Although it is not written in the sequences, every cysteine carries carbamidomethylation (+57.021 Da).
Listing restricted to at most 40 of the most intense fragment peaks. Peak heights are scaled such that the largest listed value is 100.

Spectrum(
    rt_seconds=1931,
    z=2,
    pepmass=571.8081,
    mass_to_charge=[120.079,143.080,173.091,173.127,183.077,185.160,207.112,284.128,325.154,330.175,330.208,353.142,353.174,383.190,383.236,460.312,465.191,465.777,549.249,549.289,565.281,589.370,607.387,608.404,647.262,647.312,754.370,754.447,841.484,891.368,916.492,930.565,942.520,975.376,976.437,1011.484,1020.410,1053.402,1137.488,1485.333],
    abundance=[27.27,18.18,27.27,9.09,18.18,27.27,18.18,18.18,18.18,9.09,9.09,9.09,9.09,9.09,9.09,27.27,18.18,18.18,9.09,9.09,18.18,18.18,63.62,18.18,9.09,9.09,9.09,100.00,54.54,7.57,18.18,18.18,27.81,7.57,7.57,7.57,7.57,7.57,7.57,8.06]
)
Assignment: EATSFFTVIK
Posterior probability: 99%
Formula: C54H83N11O16 | Calculated monoisotopic mass: 1141.6019 Da | Explained intensity: 51% | Bonds covered: 5 of 9
Peak identities:
y6	754.447
y5	607.387
y7	841.484
y8	942.520
imm. F	120.079
a2	173.091
y4	460.312
b2-H2O	183.077
b3-H2O	284.128
y5-H2O	589.370

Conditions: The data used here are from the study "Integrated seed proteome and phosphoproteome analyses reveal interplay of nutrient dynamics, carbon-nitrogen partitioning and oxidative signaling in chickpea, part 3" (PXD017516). Sample from Cicer arietinum. Digestion protease: trypsin. For these measurements the instrument was TripleTOF 6600.